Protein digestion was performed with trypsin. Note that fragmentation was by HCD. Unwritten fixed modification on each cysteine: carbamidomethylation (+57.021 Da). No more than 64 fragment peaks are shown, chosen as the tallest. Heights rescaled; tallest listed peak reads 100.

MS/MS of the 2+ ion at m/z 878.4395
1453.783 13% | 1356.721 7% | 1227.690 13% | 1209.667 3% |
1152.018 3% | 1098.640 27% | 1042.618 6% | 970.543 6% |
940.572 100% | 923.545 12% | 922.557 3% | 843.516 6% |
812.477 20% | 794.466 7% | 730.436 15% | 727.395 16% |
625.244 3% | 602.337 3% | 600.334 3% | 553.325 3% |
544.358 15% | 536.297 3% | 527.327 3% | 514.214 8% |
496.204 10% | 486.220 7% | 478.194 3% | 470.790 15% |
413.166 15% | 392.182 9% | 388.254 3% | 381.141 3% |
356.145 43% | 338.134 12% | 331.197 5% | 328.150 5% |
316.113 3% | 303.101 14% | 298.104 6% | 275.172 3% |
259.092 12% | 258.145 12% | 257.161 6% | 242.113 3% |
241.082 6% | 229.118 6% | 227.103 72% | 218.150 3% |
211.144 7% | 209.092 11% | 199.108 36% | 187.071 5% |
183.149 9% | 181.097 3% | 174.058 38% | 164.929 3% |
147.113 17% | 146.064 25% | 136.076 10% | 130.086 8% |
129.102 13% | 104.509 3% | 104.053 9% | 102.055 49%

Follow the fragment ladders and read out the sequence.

Charge 2+ and m/z 878.4395 put the neutral mass of the precursor at 1754.864 Da.

y series, reading in from the C-terminus, initial value water plus a proton (19.018):
y1 147.113: +128.095 = K
y2 275.172: +128.059 = Q
y3 388.254: +113.082 = L/I
y4 544.358: +156.104 = R
y5 730.436: +186.078 = W
y6 843.516: +113.080 = L/I
y7 940.572: +97.056 = P
y9 1098.640: +158.068 = a gap consistent with A + S, or G + T
y10 1227.690: +129.050 = E
y11 1356.721: +129.031 = E
y12 1453.783: +97.062 = P
Final y -> MH+: 302.09 = a gap, left open

The b ladder begins at 1.007 (a proton) and is read from the N-terminus:
b1 174.058: +173.051 = M with the terminal +42.01
b2 303.101: +129.043 = E

These steps get as far as [Acetyl]-MEPEE[158.068 Da]PLWRLQK, leaving the gaps open. Read L as L or I.

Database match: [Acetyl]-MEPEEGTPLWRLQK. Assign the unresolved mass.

Gap 158.068 -> GT (158.069)
The peptide's calculated mass is 1754.866 Da.

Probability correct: 99%
Fragment matches: 102.055 -> E immonium, 104.053 -> M immonium, 129.102 -> y1-H2O, 130.086 -> y1-NH3, 146.064 -> a1, 147.113 -> y1, 174.058 -> b1, 181.097 -> TP-H2O internal, 183.149 -> PL-CO internal, 187.071 -> EG internal, 199.108 -> TP internal, 209.092 -> EP-H2O internal, 211.144 -> PL internal, 227.103 -> EP internal, 241.082 -> EE-H2O internal, 257.161 -> y2-H2O, 258.145 -> y2-NH3, 259.092 -> EE internal, 275.172 -> y2, 298.104 -> EEG-H2O internal, 303.101 -> b2, 316.113 -> EEG internal, 338.134 -> EPE-H2O internal, 356.145 -> EPE internal, 388.254 -> y3, 413.166 -> PEEG internal, 470.790 -> y7²⁺, 514.214 -> PEEGT internal, 527.327 -> y4-NH3, 544.358 -> y4, 553.325 -> PLWR internal, 727.395 -> y12²⁺, 730.436 -> y5, 794.466 -> PLWRLQ internal, 843.516 -> y6, 923.545 -> y7-NH3, 940.572 -> y7, 1098.640 -> y9, 1209.667 -> y10-H2O, 1227.690 -> y10, 1356.721 -> y11, 1453.783 -> y12